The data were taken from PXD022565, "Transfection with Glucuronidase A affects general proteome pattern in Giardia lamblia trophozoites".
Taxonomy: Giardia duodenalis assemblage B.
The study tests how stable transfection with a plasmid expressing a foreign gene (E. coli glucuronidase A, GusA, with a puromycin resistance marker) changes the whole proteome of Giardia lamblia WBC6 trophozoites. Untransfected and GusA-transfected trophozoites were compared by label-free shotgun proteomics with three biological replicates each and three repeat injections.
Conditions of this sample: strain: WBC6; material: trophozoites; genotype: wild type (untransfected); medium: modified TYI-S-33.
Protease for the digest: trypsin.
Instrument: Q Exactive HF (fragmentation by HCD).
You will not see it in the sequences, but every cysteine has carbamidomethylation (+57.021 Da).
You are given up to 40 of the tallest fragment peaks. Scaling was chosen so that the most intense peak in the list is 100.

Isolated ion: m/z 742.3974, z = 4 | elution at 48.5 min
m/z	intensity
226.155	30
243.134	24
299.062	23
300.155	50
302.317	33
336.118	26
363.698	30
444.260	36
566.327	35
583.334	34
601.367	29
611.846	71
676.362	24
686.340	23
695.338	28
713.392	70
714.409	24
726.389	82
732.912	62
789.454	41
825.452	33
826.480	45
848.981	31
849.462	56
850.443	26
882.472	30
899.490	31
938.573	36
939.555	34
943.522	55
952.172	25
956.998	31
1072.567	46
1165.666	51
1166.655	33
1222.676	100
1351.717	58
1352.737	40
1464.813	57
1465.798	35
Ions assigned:
mz,ion
566.33,y4
713.39,y5
826.48,y6
939.56,y7
1165.67,y9
583.33,y9^2
1222.68,y10
611.85,y10^2
1351.72,y11
676.36,y11^2
1464.81,y12
732.91,y12^2
789.45,y13^2
899.49,y15^2
957.00,y16^2
444.26,b4
726.39,b7
363.70,b7^2
825.45,b8
882.47,b9
695.34,b14^2
686.34,b14-H2O^2
243.13,int LE
300.16,int LEG
336.12,int DGY
Interpretation: ISSRPGQVGTADGYILEGPELLFYQKK
ID confidence: confident
Formula: C135H212N34O41 | Theoretical neutral mass: 2965.5549 Da | Protein: 40S ribosomal protein S8 (QR46_4278, A0A132NNS7) | Location: 144-170